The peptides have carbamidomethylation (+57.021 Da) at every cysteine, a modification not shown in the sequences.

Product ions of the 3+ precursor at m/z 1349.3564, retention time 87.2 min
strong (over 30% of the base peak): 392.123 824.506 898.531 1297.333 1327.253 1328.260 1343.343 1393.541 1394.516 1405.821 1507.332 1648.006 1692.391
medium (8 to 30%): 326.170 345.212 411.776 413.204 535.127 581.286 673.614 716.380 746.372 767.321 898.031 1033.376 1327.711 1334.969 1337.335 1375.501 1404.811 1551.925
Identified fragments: 345.21 y3+, 1648.01 y15+, 824.51 y15++, 898.03 y16++, 1327.25 y24++, 1507.33 y27++, 1692.39 y30++, 535.13 b4+, 1033.38 b8+, 1393.54 b11+, 1375.50 b11-H2O+, 1343.34 precursor-H2O+++, 326.17 internal VPE, 413.20 internal PEVS, 898.53 y16++ isotope
Putative peptide: [+42.0106]-DCGCKPCICTVPEVSSVFIFPPKPKDVLTITLTPK
Assignment confidence: 0.35
Other contenders: other (confidence 0.65)
Observed mass: 4045.047 Da

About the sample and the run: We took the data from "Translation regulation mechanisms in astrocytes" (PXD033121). The sample originates from Mus musculus. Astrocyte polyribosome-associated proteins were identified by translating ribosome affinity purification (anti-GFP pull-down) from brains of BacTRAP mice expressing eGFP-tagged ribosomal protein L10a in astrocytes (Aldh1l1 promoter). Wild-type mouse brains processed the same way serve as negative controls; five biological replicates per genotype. For digestion, trypsin was used. Mass spectrometer Q Exactive HF, fragmentation HCD.